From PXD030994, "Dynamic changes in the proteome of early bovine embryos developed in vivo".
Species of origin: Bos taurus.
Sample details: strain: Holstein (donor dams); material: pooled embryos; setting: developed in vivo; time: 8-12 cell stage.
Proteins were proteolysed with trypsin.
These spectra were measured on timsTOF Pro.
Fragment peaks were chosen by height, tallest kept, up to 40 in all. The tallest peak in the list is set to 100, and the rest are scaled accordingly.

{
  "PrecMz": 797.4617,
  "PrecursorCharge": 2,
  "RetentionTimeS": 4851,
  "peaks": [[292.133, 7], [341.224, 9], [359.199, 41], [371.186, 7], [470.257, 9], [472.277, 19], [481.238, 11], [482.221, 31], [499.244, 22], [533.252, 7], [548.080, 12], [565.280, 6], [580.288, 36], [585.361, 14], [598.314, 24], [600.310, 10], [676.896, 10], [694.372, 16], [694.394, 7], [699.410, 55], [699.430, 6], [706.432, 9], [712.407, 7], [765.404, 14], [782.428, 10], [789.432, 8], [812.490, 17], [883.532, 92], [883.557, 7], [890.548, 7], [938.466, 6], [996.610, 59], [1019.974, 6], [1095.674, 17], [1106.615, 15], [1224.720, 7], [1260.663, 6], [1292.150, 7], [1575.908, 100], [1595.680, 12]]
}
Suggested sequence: QLEQVIAINLLPSR
How sure: 0.99
Mods: none | Formula: C71H124N20O21 | Monoisotopic mass: 1592.9250 Da | Precursor error: -10.1 ppm | Backbone bonds with an ion: 10 of 13 | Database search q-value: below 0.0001 | Protein match: Fibrinogen alpha chain (FGA, P02672) | Location: 206-219 | Organism: Bos taurus | Precursor neutral mass: 1592.909 Da | Residues the ladder does not order: Q1-L2, P12-R14
Ion assignments: 359.199 is y3, 472.277 is y4, 585.361 is y5, 699.410 is y6, 812.490 is y7, 883.532 is y8, 996.610 is y9, 1095.674 is y10, 676.896 is y12^2, 371.186 is b3, 499.244 is b4, 598.314 is b5, 782.428 is b7, 481.238 is b4-H2O, 482.221 is b4-NH3, 694.372 is b6-NH3, 765.404 is b7-NH3, 470.257 is internal LEQV